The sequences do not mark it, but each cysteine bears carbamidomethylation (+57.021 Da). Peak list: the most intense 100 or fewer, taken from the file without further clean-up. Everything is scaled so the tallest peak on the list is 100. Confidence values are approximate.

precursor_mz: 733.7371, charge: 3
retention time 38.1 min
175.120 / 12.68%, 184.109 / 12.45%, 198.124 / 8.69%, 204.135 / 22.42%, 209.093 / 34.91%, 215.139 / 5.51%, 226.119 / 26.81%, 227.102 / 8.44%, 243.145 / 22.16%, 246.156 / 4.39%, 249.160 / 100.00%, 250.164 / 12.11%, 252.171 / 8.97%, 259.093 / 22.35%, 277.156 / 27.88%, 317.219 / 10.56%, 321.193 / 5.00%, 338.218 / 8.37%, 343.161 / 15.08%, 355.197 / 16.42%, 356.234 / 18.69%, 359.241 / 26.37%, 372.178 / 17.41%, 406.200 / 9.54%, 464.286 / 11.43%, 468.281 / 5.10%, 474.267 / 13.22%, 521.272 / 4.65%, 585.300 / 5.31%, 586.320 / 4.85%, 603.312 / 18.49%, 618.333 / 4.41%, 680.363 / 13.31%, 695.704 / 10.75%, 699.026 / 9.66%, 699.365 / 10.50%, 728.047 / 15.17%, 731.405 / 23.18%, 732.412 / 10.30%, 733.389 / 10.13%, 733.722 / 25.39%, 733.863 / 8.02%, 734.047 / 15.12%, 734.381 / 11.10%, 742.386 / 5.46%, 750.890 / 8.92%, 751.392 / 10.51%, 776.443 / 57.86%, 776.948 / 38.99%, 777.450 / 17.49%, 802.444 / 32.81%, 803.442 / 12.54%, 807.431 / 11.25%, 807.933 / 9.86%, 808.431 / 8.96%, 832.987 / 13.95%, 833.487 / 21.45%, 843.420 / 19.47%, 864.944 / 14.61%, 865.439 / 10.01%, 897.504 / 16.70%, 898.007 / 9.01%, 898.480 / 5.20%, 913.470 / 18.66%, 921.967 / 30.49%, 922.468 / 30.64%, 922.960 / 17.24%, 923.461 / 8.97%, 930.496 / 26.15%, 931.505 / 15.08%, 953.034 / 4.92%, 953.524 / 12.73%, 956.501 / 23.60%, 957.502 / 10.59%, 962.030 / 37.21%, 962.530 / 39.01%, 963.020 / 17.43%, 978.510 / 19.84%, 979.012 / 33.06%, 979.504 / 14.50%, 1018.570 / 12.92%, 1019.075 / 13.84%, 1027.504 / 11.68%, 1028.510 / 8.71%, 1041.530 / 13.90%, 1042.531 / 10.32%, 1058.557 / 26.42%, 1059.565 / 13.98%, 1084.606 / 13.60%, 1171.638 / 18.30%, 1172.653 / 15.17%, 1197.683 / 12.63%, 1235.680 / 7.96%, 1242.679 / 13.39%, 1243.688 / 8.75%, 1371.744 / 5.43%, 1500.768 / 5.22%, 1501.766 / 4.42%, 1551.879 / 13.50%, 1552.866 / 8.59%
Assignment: YLEELPEKLKLYSEFLGK
Assignment confidence: 99%
Modified residues: none
Molecular formula: C105H163N21O30
Monoisotopic mass: 2198.1875 Da
Precursor error: +0.9 ppm
Explained intensity: 39%
Bond coverage: 13 of 17
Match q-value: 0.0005
Measured neutral mass: 2198.189 Da
Order not shown by the fragments: P6-K8, S13-E14, G17-K18
Assignments: y2+ (204.14), a2+ (249.16), a2+ isotope (250.16), b2+ (277.16), y3+ (317.22), internal-PEK (355.20), internal-LEE (372.18), b3+ (406.20), y4+ (464.29), internal-LPEK (468.28), y6+ (680.36), y13++ (776.44), y13++ isotope (776.95), y13++ 2nd isotope (777.45), y14++ (832.99), y14++ isotope (833.49), y7+ (843.42), y15++ (897.50), y15++ isotope (898.01), y16-H2O++ (953.03), y16-NH3++ (953.52), y8+ (956.50), y8+ isotope (957.50), y16++ (962.03), y16++ isotope (962.53), y17++ (1018.57), y17++ isotope (1019.08), y9+ (1084.61), y10+ (1197.68), y13+ (1551.88)

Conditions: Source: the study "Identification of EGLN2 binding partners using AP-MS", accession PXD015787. Species sampled: Homo sapiens. Sample details: material: cell lysate GST pull-down; extract: GST affinity purification, tryptic peptides. Protein cleavage by trypsin. Mass spectrometer Q Exactive, fragmentation HCD.